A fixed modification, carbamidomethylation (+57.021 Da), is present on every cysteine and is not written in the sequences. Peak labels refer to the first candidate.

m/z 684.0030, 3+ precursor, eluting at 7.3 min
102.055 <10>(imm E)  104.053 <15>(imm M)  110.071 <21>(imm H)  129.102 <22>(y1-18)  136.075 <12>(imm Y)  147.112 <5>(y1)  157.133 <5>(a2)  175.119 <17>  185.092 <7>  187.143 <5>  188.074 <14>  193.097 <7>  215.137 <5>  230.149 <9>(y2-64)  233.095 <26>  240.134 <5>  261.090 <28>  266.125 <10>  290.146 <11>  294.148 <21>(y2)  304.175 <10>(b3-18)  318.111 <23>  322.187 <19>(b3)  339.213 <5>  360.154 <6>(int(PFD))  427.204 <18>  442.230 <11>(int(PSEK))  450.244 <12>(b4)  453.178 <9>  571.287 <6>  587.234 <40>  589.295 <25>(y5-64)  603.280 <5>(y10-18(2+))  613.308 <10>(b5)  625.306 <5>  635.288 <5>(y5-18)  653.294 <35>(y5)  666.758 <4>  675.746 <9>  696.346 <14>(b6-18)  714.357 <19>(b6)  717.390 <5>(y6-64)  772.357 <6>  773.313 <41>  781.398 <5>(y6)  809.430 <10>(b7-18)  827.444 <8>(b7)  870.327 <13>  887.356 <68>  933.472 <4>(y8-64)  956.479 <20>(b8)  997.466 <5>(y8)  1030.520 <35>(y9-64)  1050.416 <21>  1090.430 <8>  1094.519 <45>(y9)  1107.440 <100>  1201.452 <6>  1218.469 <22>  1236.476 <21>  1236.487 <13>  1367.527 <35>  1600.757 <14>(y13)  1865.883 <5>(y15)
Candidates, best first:
- ALHQYTLEPSEKPFDM[+15.9949]K (almost certain, 99%)
Molecular formula: C92H140N22O29S | Calculated monoisotopic mass: 2048.9877 Da | Matched intensity: 42% | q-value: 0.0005 | Observed mass: 2048.987 Da

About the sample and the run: Enzyme: trypsin. Instrument for these spectra: Orbitrap Fusion Lumos.